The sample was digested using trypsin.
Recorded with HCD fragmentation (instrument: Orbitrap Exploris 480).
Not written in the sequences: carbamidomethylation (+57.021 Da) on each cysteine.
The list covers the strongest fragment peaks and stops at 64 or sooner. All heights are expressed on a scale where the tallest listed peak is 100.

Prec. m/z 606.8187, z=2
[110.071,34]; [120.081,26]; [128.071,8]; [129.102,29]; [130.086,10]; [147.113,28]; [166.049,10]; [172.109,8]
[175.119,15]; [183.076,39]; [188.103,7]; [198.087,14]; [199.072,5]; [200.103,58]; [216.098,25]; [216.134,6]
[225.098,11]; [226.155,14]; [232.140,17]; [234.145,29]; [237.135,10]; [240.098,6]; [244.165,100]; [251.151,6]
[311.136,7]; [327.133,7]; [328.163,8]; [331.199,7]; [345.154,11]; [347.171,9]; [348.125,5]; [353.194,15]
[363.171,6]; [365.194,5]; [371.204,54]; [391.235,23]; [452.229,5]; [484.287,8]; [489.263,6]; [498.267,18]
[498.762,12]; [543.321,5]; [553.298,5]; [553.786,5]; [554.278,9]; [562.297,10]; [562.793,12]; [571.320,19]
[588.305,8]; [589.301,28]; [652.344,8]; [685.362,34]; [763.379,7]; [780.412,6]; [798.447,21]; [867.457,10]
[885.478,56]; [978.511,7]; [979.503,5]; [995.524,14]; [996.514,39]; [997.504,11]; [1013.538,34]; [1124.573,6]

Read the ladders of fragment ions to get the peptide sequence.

The precursor's neutral mass is 1211.623 Da, given m/z 606.8187 and charge 2+.

y fragments, read from the C-terminus, starting with one water and one proton (19.018):
y1 147.113: +128.095 = K
y2 234.145: +87.032 = S
y3 371.204: +137.059 = H
y4 484.287: +113.083 = L/I
y5 571.320: +87.033 = S
y6 685.362: +114.042 = N
y7 798.447: +113.085 = L/I
y8 885.478: +87.031 = S
y9 1013.538: +128.060 = Q
Remainder from the last y ion to MH+: 199.09 = a gap that could be A + Q

b ladder as read from the N-terminus, with a proton (1.007) as the base:
b2 200.103: +199.096 = a gap that could be A + Q
b3 328.163: +128.060 = Q
b? 979.503: +651.340 = a gap, not read here
How far from the last b ion to MH+ minus water? 215.12 = a gap that could be K + S

Putting the steps together: (199.096 Da)QSLNSLHSK. This is not a full sequence. Read L as L or I.

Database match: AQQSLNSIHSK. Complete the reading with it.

The gap of 199.096 is AQ, calculated 199.096.
Total: 1211.626 Da calculated, 1211.623 Da from the precursor.

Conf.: 99%
Assignments:
mz,ion
147.113,y1
234.145,y2
371.204,y3
484.287,y4
571.320,y5
685.362,y6
798.447,y7
885.478,y8
1013.538,y9
200.103,b2
328.163,b3
979.503,b9
129.102,y1-H2O
130.086,y1-NH3
216.134,y2-H2O
353.194,y3-H2O
995.524,y9-H2O
996.514,y9-NH3
498.267,y9-H2O++
498.762,y9-NH3++
1124.573,y10-NH3
562.297,y10-H2O++
562.793,y10-NH3++
183.076,b2-NH3
311.136,b3-NH3
172.109,a2
188.103,QS-CO internal
198.087,QS-H2O internal
216.098,QS internal
225.098,HS internal
251.151,IH internal
452.229,NSIH internal
110.071,immonium H